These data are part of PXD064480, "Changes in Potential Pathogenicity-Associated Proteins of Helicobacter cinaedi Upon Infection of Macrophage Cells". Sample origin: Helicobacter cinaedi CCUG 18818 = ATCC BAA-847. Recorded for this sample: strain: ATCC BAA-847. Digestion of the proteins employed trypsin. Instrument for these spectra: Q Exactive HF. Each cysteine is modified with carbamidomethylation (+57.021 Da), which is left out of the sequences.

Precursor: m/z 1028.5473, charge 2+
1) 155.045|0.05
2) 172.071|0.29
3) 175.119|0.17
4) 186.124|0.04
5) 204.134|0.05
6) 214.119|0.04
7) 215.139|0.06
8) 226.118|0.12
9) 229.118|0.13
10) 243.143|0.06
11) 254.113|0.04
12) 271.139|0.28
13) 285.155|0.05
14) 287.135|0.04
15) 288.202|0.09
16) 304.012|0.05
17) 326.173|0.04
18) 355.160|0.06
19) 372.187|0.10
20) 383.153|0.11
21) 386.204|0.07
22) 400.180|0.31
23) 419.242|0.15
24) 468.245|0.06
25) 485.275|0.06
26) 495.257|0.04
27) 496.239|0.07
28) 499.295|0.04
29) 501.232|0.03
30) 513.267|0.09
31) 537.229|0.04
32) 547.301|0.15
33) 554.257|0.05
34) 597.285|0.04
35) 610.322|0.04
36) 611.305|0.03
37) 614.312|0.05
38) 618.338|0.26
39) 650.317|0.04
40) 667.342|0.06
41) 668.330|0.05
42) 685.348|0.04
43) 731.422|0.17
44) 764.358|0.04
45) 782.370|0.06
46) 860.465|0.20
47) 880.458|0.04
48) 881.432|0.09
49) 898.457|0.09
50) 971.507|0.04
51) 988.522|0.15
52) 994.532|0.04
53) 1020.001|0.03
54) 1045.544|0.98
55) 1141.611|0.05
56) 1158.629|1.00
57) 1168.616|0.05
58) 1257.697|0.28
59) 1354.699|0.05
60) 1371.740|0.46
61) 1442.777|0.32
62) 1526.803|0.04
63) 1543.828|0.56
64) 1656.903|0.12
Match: GNVEITANVLGQEIAQMLR, probability 0.99
Theoretical neutral mass: 2055.0783 Da | Intensity explained: 89% | Observed mass: 2055.080 Da | Order not shown by the fragments: G1-N2
Identified fragments:
- 1158.629: y10
- 1045.544: y9
- 1543.828: y14
- 1371.740: y12
- 1442.777: y13
- 400.180: b4
- 172.071: b2
- 1257.697: y11
- 271.139: b3
- 618.338: y5
- 860.465: y7
- 175.119: y1
- 731.422: y6
- 988.522: y8
- 547.301: y4
- 419.242: y3
- 229.118: int VE
- 1656.903: y15
- 383.153: b4-NH3
- 372.187: a4
- 513.267: b5
- 898.457: b9
- 881.432: b9-NH3
- 288.202: y2
- 386.204: int TANV
- 496.239: b5-NH3
- 667.342: b7-H2O
- 782.370: b8-NH3
- 215.139: int IT
- 243.143: a3
- 668.330: b7-NH3
- 285.155: int ANV
- 614.312: b6
- 1141.611: y10-NH3
- 155.045: b2-NH3
- 495.257: b5-H2O
- 214.119: int NV
- 597.285: b6-NH3
- 287.135: int TAN
- 254.113: b3-NH3
- 880.458: b9-H2O
- 1526.803: y14-NH3
- 685.348: b7
- 186.124: int NV-CO